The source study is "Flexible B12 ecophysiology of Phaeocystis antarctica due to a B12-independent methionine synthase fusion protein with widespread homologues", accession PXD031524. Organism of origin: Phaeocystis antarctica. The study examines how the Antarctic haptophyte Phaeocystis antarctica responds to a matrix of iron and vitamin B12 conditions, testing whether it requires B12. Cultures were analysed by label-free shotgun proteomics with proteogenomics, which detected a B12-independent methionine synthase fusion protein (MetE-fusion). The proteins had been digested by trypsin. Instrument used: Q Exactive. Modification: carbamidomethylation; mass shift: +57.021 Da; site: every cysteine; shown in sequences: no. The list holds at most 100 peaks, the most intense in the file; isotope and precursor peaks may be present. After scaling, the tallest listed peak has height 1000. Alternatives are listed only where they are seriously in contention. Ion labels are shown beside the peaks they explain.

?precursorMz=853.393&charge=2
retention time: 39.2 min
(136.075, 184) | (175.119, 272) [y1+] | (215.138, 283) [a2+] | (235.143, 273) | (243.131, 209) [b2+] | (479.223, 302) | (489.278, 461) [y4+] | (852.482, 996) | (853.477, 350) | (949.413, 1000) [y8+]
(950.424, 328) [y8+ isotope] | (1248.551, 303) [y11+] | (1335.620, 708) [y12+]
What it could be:
* ELQSGLEGCQDNLSR: 90%
Modified residues: only the fixed ones; Theoretical neutral mass: 1704.7737 Da; Intensity explained: 63%; Order not shown by the fragments: E1-L2, G5-E7, G8-D11, N12-S14